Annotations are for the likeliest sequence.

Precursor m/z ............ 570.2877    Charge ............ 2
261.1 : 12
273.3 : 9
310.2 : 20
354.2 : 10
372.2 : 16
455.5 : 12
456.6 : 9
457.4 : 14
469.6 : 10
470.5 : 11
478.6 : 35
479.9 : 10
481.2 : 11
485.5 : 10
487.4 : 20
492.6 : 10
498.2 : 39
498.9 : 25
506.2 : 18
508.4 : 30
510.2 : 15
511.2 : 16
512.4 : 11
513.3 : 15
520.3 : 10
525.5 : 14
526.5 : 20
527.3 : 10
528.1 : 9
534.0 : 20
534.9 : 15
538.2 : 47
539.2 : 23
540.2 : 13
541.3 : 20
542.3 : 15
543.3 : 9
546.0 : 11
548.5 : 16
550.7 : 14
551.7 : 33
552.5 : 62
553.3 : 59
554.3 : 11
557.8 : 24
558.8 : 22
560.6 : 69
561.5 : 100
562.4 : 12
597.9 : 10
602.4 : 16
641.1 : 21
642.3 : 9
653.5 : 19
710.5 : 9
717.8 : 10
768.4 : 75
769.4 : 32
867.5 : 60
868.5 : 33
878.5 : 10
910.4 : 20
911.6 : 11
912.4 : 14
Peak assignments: b3 = 273.3 | b4-H2O = 354.2 | b4 = 372.2 | b5 = 487.4 | y8²⁺ = 498.2 | y4 = 538.2 | precursor-H2O²⁺ = 561.5 | b6 = 602.4 | y5 = 653.5 | y6 = 768.4 | y6 iso1 = 769.4 | y7 = 867.5 | y7 iso1 = 868.5
Assignment: SGKVDDSYIR, probability 0.99
Modifications: none; Calculated mass: 1138.5619 Da; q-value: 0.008; Neutral mass: 1138.561 Da

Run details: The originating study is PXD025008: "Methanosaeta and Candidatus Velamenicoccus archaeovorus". Experimental condition: run type: fraction series; organism: Methanosaeta and Candidatus Velamenicoccus archaeovorus (enrichment culture); material: cells; medium: methanogenic medium with limonene as carbon source; fraction: gel slice 02. The peptides come from proteins digested with trypsin. The mass spectrometer used was LTQ Orbitrap Velos, with CID as the fragmentation method. Fragment masses are of low resolution, good to about 0.5 m/z.